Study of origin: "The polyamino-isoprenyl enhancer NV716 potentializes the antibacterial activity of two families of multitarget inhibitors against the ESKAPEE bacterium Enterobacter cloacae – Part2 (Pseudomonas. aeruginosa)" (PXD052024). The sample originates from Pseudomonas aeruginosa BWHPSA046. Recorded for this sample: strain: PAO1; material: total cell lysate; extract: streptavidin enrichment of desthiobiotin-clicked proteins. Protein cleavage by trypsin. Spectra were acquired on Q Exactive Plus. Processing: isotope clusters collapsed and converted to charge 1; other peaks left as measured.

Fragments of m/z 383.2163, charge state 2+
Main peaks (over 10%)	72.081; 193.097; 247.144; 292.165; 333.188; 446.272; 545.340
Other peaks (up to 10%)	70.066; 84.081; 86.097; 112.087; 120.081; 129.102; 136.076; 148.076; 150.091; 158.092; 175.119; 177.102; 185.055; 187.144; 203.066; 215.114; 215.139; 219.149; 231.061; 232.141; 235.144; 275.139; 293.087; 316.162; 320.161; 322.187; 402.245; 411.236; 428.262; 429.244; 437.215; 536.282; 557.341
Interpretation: FTALTGR
Estimated confidence: fairly high, 85%
Error: -0.1 ppm
Matched intensity: 48%
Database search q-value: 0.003
Peaks accounted for:
mz,ion
175.119,y1
232.141,y2
333.188,y3
446.272,y4
320.161,b3
158.092,y1-NH3
215.114,y2-NH3
316.162,y3-NH3
428.262,y4-H2O
429.244,y4-NH3
292.165,a3
187.144,internal LT-CO
215.139,internal LT
86.097,immonium L/I
112.087,immonium R-NH3
120.081,immonium F